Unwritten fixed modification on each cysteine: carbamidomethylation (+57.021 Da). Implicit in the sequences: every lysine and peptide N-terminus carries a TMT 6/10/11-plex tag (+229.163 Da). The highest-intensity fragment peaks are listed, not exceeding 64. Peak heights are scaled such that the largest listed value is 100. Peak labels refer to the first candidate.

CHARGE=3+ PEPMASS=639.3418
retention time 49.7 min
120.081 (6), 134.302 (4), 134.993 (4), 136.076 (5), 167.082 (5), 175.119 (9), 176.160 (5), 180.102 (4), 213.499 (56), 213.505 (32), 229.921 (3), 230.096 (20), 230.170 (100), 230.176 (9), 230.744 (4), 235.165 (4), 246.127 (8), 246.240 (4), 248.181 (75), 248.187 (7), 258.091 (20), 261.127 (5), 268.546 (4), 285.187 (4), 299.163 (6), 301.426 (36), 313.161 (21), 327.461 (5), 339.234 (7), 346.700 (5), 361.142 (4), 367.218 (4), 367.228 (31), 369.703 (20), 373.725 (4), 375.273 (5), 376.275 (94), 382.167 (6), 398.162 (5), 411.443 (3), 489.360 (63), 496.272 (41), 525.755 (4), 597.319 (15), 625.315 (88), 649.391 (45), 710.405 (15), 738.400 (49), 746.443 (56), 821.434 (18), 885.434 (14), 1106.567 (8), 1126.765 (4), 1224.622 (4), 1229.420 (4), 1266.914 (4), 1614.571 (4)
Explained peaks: y1 +K 376.275; y2 +L 489.360; y3 +C 649.391; y4 +P 746.443; y4(2+) 373.725; b1 +H 367.228; b2 +E 496.272; b3 +E 625.315; b3(2+) 313.161; b4 +L 738.400; b4(2+) 369.703; b5 +M[+15.9949] 885.434; b5-CH4SO 821.434; b8-CH4SO 1106.567; a1 339.234; a3 597.319; a4 710.405; internal PC-CO 230.096; internal PC 258.091; internal LM[+15.9949] 261.127; tag ion 230.170
Best candidate: HEELM[+15.9949]LGDPCLK (99%)
Calculated mass: 1914.9949 Da
Precursor mass error: +4.5 ppm
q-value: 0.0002
Protein: Bifunctional glutamate/proline--tRNA ligase (Eprs1, Q8CGC7)
Location: 651-662
Observed mass: 1915.004 Da
Residues the ladder does not order: L6-D8

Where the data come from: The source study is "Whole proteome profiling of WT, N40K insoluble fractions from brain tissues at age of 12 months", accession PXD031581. The biological material was derived from Mus musculus. Recorded for this sample: run type: fraction series; material: hippocampus; time: 12 months of age; extract: RIPA-insoluble fraction (8 M urea, 2% SDS); tmt mix: wild type and N40K transgenic; fraction: 35. The protease here was trypsin. Tandem mass spectra were obtained on Q Exactive HF by means of HCD fragmentation.